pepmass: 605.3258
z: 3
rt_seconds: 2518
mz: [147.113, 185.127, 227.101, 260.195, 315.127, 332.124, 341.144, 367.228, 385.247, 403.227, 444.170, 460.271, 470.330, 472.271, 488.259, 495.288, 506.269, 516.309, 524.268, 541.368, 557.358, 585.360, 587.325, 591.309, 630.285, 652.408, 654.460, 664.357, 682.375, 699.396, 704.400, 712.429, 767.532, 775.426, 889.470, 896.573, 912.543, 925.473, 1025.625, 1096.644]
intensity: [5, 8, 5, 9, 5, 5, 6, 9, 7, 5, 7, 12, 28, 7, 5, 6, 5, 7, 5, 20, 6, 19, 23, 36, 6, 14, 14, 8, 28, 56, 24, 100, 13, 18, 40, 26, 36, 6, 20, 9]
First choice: KTLEINPENAIMAELK
Posterior probability: 99%
Modified residues: none
Share of listed intensity explained: 42%
Bond coverage: 10 of 15
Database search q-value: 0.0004
From protein: Histidine kinase/HSP90-like ATPase domain-containing protein (PPAR00522_LOCUS4329, A0A7S0YC02)
Neutral mass: 1812.956 Da
Residues whose order the peaks leave open: K1-E4, P7-E8, A13-E14
Peak labels: b6 = 699.396, y8 = 889.470, y5 = 591.309, b6-NH3 = 682.375, y6 = 704.400, b5 = 585.360, y7 = 775.426, y4 = 460.271, y2 = 260.195, b4 = 472.271, a5 = 557.358, int. NPE = 341.144, b8 = 925.473, int. MAE = 332.124, y1 = 147.113, int. ENA = 315.127

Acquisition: The analysed material came from Polytomella sp. SAG 198.80. Recorded for this sample: strain: SAG 198.80; material: cells; medium: HAP medium with acetate (1 gC/L); time: exponential growth phase. Enzyme used for proteolysis: trypsin. Acquisition was done on Q Exactive HF.